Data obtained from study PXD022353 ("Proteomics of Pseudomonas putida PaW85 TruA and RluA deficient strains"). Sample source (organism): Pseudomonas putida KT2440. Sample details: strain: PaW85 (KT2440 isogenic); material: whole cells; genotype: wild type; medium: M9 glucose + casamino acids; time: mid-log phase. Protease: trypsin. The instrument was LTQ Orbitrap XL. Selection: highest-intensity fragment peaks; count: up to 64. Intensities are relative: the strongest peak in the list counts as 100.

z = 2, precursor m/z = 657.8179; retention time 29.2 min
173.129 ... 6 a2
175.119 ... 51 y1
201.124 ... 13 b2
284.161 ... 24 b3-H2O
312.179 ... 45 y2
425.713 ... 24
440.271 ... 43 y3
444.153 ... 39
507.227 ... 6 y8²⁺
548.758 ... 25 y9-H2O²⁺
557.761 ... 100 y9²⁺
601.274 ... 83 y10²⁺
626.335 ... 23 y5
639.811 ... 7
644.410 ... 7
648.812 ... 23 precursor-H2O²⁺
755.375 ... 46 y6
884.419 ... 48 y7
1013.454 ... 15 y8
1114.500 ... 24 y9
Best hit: LSTEEEADKHR - firm, 99%
Elemental formula: C53H87N17O22 | Monoisotopic mass: 1313.6212 Da | Error: +0.1 ppm | Backbone bonds with an ion: 9 of 10 | Protein's organism: Pseudomonas putida | Precursor neutral mass: 1313.621 Da | Residues whose order the peaks leave open: A7-D8